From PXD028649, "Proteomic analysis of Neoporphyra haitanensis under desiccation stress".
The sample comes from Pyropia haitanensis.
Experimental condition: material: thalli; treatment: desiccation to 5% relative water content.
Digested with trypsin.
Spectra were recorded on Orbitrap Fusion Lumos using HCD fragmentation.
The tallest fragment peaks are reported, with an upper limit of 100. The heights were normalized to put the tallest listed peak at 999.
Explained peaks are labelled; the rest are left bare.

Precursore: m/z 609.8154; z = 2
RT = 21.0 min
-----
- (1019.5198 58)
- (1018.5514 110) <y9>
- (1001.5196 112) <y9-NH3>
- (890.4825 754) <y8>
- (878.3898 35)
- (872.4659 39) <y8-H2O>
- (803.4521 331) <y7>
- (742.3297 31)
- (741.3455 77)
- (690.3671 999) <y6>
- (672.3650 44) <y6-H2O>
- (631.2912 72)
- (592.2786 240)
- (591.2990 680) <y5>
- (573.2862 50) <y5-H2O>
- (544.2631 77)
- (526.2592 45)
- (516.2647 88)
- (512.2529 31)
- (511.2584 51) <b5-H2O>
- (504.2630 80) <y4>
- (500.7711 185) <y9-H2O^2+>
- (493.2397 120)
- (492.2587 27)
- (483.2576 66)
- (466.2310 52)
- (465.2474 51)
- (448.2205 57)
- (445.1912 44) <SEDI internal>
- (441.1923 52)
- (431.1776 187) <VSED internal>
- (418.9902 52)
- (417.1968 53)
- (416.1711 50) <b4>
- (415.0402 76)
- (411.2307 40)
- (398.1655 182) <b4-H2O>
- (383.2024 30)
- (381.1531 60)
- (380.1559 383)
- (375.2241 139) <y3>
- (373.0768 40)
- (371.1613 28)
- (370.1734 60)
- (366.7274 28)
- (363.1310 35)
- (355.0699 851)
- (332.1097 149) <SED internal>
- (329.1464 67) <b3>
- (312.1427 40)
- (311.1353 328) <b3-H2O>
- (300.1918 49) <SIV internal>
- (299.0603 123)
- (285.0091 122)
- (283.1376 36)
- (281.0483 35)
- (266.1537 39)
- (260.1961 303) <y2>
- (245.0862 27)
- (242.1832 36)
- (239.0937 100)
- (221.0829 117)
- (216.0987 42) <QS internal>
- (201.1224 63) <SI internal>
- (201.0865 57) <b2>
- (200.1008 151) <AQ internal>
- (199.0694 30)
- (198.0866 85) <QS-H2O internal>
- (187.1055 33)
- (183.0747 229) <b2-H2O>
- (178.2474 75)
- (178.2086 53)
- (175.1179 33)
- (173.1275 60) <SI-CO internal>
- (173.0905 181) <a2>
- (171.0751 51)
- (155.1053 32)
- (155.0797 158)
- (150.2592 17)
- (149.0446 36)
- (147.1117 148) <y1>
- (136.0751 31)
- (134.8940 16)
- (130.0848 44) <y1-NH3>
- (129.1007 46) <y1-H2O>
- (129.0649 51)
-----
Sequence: EAQSIVSEDIK, probability 99%
Modifications: none; Calculated mass: 1217.6139 Da; Error: +1.9 ppm; Explained intensity: 59%; Protein: ATP synthase subunit b', chloroplastic (atpG, M9PQX2); Neutral mass: 1217.616 Da